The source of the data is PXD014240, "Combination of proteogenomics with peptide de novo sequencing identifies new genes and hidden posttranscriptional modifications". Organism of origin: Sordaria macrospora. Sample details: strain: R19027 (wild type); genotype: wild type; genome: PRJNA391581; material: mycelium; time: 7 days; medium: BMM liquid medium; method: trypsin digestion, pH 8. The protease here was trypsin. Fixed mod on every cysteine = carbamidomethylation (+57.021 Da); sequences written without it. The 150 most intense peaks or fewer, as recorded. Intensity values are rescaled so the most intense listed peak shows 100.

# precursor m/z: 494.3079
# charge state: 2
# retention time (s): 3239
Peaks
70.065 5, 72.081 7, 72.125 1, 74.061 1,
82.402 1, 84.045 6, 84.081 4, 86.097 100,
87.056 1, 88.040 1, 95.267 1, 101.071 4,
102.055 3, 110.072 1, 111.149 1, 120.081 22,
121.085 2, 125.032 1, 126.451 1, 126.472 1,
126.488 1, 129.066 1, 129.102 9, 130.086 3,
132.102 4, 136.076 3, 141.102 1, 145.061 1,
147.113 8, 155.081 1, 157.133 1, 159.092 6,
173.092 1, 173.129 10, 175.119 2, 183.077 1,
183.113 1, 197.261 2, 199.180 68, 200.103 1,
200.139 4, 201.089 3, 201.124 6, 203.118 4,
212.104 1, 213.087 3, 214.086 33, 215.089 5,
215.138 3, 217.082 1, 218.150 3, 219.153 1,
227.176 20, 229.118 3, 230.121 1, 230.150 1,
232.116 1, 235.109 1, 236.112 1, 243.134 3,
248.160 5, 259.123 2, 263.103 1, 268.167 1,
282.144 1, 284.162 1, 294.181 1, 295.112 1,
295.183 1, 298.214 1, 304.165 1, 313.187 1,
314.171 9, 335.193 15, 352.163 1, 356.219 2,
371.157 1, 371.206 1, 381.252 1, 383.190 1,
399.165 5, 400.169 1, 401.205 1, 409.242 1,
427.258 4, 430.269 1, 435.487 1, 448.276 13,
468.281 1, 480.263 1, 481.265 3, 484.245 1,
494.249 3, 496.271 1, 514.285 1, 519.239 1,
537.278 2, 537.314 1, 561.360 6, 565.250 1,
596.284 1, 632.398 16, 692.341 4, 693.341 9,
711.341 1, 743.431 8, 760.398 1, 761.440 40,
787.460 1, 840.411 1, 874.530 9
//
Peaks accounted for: y(1) 147.113, y(2) 248.160, y(3) 335.193, y(4) 448.276, y(5) 561.360, y(6) 632.398, y(7) 761.440, y(8) 874.530, b(2) 227.176, b(3) 356.219, b(4) 427.258, y(1)-H2O 129.102, y(1)-NH3 130.086, y(2)-H2O 230.150, y(4)-H2O 430.269, y(7)-H2O 743.431, b(4)-H2O 409.242, a(2) 199.180, int. EA-CO 173.092, int. LS-CO 173.129, int. EA-H2O 183.077, int. LS-H2O 183.113, int. EA 201.089, int. LS 201.124, int. LE-CO 215.138, int. LE 243.134, int. AIL 298.214, int. LEA 314.171, imm T 74.061, imm E-H2O 84.045, imm K-NH3 84.081, imm L/I 86.097, imm E 102.055
Peptide: LLEAILSTK
Conf.: confident, 99%
Mods: none
Theoretical neutral mass: 986.6012 Da
Precursor error: +0.1 ppm
Intensity explained: 68%
Bonds covered: 8 of 8
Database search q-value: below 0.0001
Order taken from the database: none